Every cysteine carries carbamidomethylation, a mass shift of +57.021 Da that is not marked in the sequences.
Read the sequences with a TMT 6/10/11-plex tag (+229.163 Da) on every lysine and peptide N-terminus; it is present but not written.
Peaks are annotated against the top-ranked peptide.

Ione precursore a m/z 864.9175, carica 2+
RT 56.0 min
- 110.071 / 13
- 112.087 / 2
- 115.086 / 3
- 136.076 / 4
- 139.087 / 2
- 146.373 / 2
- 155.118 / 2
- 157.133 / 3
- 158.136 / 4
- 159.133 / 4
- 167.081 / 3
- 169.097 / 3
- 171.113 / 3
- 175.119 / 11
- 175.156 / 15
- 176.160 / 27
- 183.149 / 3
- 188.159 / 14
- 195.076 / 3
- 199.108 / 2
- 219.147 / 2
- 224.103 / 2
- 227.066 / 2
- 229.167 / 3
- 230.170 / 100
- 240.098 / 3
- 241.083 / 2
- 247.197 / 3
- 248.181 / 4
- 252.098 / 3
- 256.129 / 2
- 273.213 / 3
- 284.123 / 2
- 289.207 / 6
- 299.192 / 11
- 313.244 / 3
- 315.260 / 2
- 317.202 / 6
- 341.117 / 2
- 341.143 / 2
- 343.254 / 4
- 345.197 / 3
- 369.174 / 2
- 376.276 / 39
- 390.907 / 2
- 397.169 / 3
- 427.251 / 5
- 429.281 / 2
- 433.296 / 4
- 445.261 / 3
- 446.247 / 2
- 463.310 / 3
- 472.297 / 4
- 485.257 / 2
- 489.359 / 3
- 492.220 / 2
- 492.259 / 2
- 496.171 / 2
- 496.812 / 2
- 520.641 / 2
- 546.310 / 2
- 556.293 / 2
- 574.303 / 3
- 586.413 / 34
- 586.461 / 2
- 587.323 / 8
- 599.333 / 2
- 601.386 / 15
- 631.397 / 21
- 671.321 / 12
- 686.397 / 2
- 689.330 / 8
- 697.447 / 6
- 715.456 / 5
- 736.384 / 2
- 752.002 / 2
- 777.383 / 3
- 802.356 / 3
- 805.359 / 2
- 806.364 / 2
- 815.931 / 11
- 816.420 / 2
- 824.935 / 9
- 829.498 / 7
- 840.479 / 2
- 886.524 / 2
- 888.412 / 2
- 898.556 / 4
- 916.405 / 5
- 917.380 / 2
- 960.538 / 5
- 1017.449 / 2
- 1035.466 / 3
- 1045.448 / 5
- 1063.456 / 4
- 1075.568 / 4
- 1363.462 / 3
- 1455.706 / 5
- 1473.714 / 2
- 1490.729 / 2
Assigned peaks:
  376.276 y1
  489.359 y2
  586.413 y3
  715.456 y4
  829.498 y5
  960.538 y6
  1075.568 y7
  397.169 b1
  697.447 y4-H2O
  427.251 b2-H3PO4
  556.293 b3-H3PO4
  671.321 b4-H3PO4
  802.356 b5-H3PO4
  916.405 b6-H3PO4
  1045.448 b7-H3PO4
  369.174 a1
  815.931 p-H3PO4^2
  341.143 internal-NEP
  230.170 whole tag
Candidates, best first:
* S[Phospho]QEDMNEPLK (0.99)
Modifications: phosphorylation on S1
Elemental formula: C64[13C]8H120N15[15N]2O27PS
Precursor mass error: -0.1 ppm
Backbone bonds with an ion: 8 of 9
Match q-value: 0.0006
Source protein: CLIP-associating protein 2 (CLASP2, O75122)
Residues: 955-964
Precursor neutral mass: 1727.820 Da

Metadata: The sample is from Homo sapiens. Four biliary tract cancer cell lines were treated with the LAT1-specific inhibitor JPH203 to examine changes in protein expression and phosphorylation signalling. Treated and control samples of each cell line were labelled with tandem mass tags and analysed as whole proteome and as IMAC-enriched phosphoproteome, each labelled set split into several fractions. The sample: strain: KKU-100; material: biliary tract cancer cells; extract: IMAC phosphopeptide enrichment. For digestion, trypsin was used. The peptides were measured on Q Exactive.